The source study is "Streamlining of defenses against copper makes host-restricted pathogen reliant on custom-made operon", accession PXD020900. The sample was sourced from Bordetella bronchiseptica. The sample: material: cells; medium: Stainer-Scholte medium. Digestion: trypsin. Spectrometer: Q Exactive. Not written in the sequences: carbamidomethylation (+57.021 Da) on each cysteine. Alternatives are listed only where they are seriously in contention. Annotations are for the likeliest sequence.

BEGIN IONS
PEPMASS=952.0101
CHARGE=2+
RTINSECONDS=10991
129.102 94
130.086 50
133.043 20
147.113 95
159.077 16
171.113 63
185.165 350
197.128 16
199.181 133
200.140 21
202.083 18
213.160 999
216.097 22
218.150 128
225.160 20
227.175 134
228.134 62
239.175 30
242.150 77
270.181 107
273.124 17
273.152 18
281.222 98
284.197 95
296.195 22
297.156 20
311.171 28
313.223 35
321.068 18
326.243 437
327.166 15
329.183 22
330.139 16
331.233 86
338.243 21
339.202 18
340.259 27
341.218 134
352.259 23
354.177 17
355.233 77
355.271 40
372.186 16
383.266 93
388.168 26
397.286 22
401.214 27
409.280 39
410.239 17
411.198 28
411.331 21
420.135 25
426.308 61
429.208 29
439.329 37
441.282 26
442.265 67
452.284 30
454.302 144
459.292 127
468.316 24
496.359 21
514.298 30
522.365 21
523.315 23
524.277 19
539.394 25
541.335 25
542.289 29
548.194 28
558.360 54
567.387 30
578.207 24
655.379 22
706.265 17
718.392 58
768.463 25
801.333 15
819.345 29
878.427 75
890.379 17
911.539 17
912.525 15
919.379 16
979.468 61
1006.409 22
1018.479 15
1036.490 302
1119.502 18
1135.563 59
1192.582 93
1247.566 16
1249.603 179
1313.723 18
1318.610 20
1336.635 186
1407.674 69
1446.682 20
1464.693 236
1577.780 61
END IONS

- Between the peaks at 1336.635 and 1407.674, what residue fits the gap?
  The gap comes to 71.039. The residue that fits is alanine (A), residue mass 71.037.

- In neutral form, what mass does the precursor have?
  1902.006 Da, where the mass equals 2 times (m/z − 1.00728).

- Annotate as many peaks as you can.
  {"y1-H2O": 129.102, "y1-NH3": 130.086, "imm C(cam)": 133.043, "y1": 147.113, "internal AS": 159.077, "internal LG": 171.113, "a2": 185.165, "internal LI-CO": 199.181, "y2-H2O": 200.140, "internal SGG": 202.083, "b2": 213.160, "internal GAS": 216.097, "y2": 218.150, "internal LI": 227.175, "internal VQ": 228.134, "internal QL": 242.150, "internal ILG": 284.197, "y3-H2O": 313.223, "internal CC": 321.068, "b3": 326.243, "internal LGAS": 329.183, "y3": 331.233, "internal LIL": 340.259, "internal VQL": 341.218, "internal ILGA": 355.233, "internal CVQ": 388.168, "a4": 411.331, "internal CCV": 420.135, "b4": 439.329, "y4-H2O": 441.282, "y4-NH3": 442.265, "y4": 459.292, "a6": 539.394, "y5-NH3": 541.335, "internal CCVQ": 548.194, "y5": 558.360, "b6": 567.387, "y6": 718.392, "b9": 768.463, "y7": 878.427, "y8": 979.468, "y9-H2O": 1018.479, "y9": 1036.490, "y10": 1135.563, "y11": 1192.582, "y12": 1249.603, "y13": 1336.635, "y14": 1407.674, "y15-H2O": 1446.682, "y15": 1464.693, "y16": 1577.780}

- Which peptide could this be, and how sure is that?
  1. VLILGASGGVGTCCVQLAK (99%)